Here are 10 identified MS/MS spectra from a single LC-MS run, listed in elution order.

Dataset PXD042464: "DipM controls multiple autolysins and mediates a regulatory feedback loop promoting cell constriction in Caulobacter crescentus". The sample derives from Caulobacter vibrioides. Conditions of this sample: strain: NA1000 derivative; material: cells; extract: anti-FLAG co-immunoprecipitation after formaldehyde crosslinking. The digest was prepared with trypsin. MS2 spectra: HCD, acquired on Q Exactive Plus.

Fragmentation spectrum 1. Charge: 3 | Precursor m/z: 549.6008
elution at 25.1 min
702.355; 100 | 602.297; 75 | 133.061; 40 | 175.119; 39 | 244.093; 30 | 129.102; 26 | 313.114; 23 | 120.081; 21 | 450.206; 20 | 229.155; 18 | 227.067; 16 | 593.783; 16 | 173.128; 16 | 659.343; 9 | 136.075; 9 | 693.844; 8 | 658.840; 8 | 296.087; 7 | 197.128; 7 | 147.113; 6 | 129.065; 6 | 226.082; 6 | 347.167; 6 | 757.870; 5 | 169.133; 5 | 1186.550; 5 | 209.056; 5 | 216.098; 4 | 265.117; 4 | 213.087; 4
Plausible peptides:
- DQSIPRENFNVGDR 90%
Elemental formula: C68H107N23O25
Calculated mass: 1645.7808 Da
Precursor mass error: -0.2 ppm
Explained intensity: 68%
Fragment annotation: 702.36 = y(12)^2 | 602.30 = y(10)^2 | 175.12 = y(1) | 244.09 = b(2) | 313.11 = b(3)-H2O | 120.08 = imm(F) | 227.07 = b(2)-NH3 | 593.78 = y(10)-NH3^2 | 659.34 = y(11)^2 iso1 | 693.84 = y(12)-NH3^2 | 658.84 = y(11)^2 | 226.08 = b(2)-H2O | 347.17 = y(3) | 757.87 = y(13)-NH3^2 | 1186.55 = y(10)-NH3 | 216.10 = a(2)

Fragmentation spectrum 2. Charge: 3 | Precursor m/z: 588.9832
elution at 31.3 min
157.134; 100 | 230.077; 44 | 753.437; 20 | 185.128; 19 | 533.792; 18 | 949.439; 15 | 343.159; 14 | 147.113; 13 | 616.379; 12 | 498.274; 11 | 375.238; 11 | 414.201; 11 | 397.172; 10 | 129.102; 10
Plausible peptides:
- AIDNLATANQHIQSLR 90%
Elemental formula: C74H125N25O25
Calculated mass: 1763.9278 Da
Precursor mass error: -0.0 ppm
Explained intensity: 83%
Fragment annotation: 157.13 = a(2) | 230.08 = int. DN | 753.44 = y(6) | 185.13 = b(2) | 533.79 = y(9)^2 | 616.38 = y(5) | 498.27 = y(8)^2 | 375.24 = y(3) | 414.20 = b(4) | 397.17 = b(4)-NH3

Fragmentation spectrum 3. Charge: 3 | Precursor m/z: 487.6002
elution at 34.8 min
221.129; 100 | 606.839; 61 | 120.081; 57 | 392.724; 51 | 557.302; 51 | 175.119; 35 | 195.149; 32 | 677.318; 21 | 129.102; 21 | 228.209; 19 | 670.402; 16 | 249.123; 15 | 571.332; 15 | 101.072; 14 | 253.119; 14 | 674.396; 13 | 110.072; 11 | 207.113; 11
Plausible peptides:
- TFVTLDGREPGLR 90%
Elemental formula: C64H105N19O20
Calculated mass: 1459.7783 Da
Precursor mass error: +0.3 ppm
Explained intensity: 67%
Fragment annotation: 221.13 = a(2) | 606.84 = y(11)^2 | 120.08 = imm(F) | 392.72 = y(7)^2 | 557.30 = y(10)^2 | 175.12 = y(1) | 249.12 = b(2)

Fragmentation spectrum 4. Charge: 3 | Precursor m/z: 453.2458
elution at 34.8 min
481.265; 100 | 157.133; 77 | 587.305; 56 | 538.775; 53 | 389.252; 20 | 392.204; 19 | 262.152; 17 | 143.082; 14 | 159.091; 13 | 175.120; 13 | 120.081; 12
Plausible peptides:
- AIPDFRPGDTLR 90%
Elemental formula: C60H96N18O18
Calculated mass: 1356.7150 Da
Precursor mass error: +0.4 ppm
Explained intensity: 84%
Fragment annotation: 481.27 = y(8)^2 | 157.13 = a(2) | 587.31 = y(10)^2 | 538.78 = y(9)^2 | 389.25 = y(3) | 175.12 = y(1) | 120.08 = imm(F)

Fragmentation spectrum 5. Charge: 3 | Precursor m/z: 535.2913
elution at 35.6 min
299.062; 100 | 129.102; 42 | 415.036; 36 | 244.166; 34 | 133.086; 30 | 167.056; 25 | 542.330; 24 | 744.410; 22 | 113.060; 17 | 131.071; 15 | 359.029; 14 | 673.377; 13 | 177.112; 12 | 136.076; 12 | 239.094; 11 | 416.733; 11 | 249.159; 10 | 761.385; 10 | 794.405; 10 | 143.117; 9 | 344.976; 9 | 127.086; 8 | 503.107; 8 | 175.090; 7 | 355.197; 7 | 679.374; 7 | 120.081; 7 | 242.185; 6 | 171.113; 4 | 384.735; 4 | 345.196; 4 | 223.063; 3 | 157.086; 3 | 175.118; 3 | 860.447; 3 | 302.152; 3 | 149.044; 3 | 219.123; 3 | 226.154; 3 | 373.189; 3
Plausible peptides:
- LKLSDM[Oxidation]GVAMGLQPK 90%
Elemental formula: C69H122N18O21S2
Calculated mass: 1602.8473 Da
Precursor mass error: +2.9 ppm
Explained intensity: 31%
Fragment annotation: 129.10 = y(1)-H2O | 244.17 = y(2) | 542.33 = y(5) | 744.41 = y(7) | 673.38 = y(6) | 761.39 = b(7) | 355.20 = y(3)-NH3 | 242.19 = b(2) | 860.45 = b(8) | 302.15 = int. VAM | 226.15 = y(2)-H2O | 373.19 = int. AMGL

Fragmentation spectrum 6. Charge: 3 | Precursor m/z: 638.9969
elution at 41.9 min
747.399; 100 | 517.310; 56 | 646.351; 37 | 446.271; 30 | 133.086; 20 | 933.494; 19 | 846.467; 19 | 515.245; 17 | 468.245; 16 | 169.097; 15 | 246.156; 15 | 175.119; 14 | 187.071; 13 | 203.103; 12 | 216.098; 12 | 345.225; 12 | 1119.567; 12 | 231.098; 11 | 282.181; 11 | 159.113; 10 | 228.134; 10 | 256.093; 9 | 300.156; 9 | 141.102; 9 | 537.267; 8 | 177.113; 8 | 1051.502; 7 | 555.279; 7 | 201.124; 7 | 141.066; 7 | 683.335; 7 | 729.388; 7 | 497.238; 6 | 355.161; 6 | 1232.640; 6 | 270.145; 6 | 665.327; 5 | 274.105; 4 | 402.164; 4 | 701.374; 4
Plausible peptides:
- ADINTPALGESVTEATVAR 99%
Elemental formula: C80H135N23O31
Calculated mass: 1913.9694 Da
Precursor mass error: -0.3 ppm
Explained intensity: 89%
Fragment annotation: 747.40 = y(7) | 517.31 = y(5) | 646.35 = y(6) | 446.27 = y(4) | 933.49 = y(9) | 846.47 = y(8) | 515.25 = b(5) | 468.25 = int. PALGE | 169.10 = int. PA | 246.16 = y(2) | 175.12 = y(1) | 187.07 = b(2) | 203.10 = int. TE-CO | 216.10 = int. NT | 345.23 = y(3) | 1119.57 = y(11) | 231.10 = int. TE | 282.18 = int. PAL | 228.13 = int. IN | 256.09 = int. GES-H2O | 300.16 = b(3) | 141.10 = int. PA-CO | 1051.50 = b(11)-H2O | 555.28 = int. PALGES | 201.12 = int. VT | 683.34 = b(7) | 729.39 = y(7)-H2O | 497.24 = b(5)-H2O | 1232.64 = y(12) | 270.15 = int. TPA | 665.33 = b(7)-H2O | 274.11 = int. GES

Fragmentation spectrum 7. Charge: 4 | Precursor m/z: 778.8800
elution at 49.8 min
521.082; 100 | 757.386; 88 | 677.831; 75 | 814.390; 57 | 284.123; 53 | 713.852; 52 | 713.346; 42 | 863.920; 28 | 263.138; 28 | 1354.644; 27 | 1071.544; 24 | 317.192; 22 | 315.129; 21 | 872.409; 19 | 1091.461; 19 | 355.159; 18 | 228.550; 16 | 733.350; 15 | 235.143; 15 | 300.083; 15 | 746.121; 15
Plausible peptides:
- VYLANGDPEGAAEVVAMAPADAKDPDLDAAR 90%
Elemental formula: C133H210N36O48S
Calculated mass: 3111.4819 Da
Precursor mass error: +2.9 ppm
Explained intensity: 75%
Fragment annotation: 757.39 = y(7) | 677.83 = y(13)^2 | 814.39 = y(16)^2 | 284.12 = int. PEG | 713.85 = y(14)^2 iso1 | 713.35 = y(14)^2 | 863.92 = y(17)^2 | 263.14 = b(2) | 1354.64 = y(13) | 1071.54 = y(10) | 317.19 = y(3) | 872.41 = y(8) | 355.16 = int. PEGA | 733.35 = b(7) | 235.14 = a(2)

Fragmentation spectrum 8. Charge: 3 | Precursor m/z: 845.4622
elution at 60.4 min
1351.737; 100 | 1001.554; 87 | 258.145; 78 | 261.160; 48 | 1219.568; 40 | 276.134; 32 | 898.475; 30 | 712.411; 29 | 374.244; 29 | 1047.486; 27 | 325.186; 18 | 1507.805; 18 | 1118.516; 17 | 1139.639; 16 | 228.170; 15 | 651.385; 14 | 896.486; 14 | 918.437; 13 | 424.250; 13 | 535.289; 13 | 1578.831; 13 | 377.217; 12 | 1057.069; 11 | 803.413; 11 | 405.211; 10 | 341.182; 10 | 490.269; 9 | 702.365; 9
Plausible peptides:
- SGLFQPLNVAGVPDKLADVNVQPR 90%
Elemental formula: C113H184N32O34
Calculated mass: 2533.3653 Da
Precursor mass error: -0.2 ppm
Explained intensity: 71%
Fragment annotation: 1351.74 = y(12) | 1001.55 = y(19)^2 | 258.15 = b(3) | 261.16 = int. LF | 276.13 = int. FQ | 898.48 = y(8) | 712.41 = y(6) | 325.19 = int. PLN | 1507.81 = y(14) | 1139.64 = y(10) | 896.49 = y(17)^2 | 1578.83 = y(15) | 377.22 = a(4) | 1057.07 = y(20)-NH3^2 | 405.21 = b(4) | 341.18 = int. PDK

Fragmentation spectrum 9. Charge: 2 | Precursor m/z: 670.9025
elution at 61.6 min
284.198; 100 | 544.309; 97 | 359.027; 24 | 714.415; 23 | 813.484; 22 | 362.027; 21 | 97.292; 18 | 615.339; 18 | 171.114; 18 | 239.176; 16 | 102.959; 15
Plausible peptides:
- GLLLMVVAPSGVGK 90%
Elemental formula: C61H109N15O16S
Calculated mass: 1339.7897 Da
Precursor mass error: +0.5 ppm
Explained intensity: 70%
Fragment annotation: 284.20 = b(3) | 544.31 = y(6) | 714.42 = y(8) | 813.48 = y(9) | 171.11 = b(2)

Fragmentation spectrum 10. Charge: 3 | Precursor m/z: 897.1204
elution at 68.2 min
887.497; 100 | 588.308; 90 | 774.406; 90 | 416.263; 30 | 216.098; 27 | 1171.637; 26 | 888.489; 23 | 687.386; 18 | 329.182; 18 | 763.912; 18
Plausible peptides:
- SQIANFGEEAAVSDVGQVLSVGDGIAR 90%
Elemental formula: C114H185N33O42
Calculated mass: 2688.3355 Da
Precursor mass error: +1.4 ppm
Explained intensity: 91%
Fragment annotation: 887.50 = y(9) | 588.31 = y(6) | 774.41 = y(8) | 416.26 = y(4) | 216.10 = b(2) | 1171.64 = y(12) | 687.39 = y(7) | 329.18 = b(3)